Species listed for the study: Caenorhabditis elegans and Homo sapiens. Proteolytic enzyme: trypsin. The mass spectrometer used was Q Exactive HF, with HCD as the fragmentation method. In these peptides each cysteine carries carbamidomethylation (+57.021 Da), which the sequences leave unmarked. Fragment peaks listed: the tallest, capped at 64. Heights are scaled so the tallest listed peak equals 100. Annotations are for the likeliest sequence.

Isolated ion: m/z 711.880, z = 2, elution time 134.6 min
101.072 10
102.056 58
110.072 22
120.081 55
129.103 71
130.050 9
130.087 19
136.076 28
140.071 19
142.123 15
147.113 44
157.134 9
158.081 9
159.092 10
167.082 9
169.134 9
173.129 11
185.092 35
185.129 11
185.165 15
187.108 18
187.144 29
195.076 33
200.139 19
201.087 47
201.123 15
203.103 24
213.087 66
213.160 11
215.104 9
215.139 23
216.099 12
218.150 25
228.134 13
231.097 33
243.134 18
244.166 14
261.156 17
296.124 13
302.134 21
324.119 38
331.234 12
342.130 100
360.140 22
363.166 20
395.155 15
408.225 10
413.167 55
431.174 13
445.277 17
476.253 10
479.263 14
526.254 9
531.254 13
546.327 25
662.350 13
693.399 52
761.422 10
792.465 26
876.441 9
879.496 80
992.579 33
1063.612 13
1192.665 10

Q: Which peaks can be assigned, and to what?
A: [(342.130, "b3-H2O"), (879.496, "y8"), (129.103, "y1-H2O"), (213.087, "b2-H2O"), (102.056, "a1"), (413.167, "b4-H2O"), (120.081, "immonium F"), (693.399, "y6"), (201.087, "int. EA"), (147.113, "y1"), (231.097, "b2"), (992.579, "y9"), (792.465, "y7"), (218.150, "y2"), (546.327, "y5"), (203.103, "a2"), (360.140, "b3"), (302.134, "int. TEA"), (363.166, "int. FTN"), (130.087, "y1-NH3"), (200.139, "y2-H2O"), (187.108, "int. SV"), (445.277, "y4"), (201.123, "y2-NH3"), (431.174, "b4"), (228.134, "int. NI"), (1063.612, "y10"), (216.099, "int. TN"), (331.234, "y3"), (185.129, "int. AL"), (1192.665, "y11"), (476.253, "int. FTNI"), (157.134, "int. AL-CO"), (526.254, "b5-H2O")]

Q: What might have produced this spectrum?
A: ETEALSVFTNIAK - near certain